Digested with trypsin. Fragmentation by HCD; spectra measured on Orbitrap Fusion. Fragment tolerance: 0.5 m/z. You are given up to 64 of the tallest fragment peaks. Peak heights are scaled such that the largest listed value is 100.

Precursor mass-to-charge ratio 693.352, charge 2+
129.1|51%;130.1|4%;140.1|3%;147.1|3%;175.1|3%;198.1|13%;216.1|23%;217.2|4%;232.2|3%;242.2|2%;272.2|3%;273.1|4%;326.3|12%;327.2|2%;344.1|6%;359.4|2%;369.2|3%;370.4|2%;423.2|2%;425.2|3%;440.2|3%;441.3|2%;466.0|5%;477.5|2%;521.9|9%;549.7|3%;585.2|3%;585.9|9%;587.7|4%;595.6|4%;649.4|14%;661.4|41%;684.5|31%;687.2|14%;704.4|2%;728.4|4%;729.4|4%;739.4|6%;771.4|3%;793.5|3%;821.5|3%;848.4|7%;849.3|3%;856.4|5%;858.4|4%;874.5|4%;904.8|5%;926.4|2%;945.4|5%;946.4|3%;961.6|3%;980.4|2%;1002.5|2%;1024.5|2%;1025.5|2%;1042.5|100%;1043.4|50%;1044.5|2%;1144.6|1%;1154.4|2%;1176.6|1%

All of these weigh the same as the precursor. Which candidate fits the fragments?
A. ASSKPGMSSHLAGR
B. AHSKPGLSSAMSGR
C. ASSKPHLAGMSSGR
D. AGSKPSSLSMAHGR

Choose D, AGSKPSSLSMAHGR.

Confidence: 99%
Identified fragments: 129.1 [b2] | 175.1 [y1] | 198.1 [b3-H2O] | 216.1 [b3] | 232.2 [y2] | 326.3 [b4-H2O] | 344.1 [b4] | 369.2 [y3] | 440.2 [y4] | 441.3 [b5] | 521.9 [y10^2] | 585.9 [y11^2] | 684.5 [prec-H2O^2] | 728.4 [b8] | 771.4 [y7] | 858.4 [y8] | 945.4 [y9] | 946.4 [b10] | 1024.5 [y10-H2O] | 1025.5 [y10-NH3] | 1042.5 [y10] | 1043.4 [y10 isotope] | 1154.4 [b12]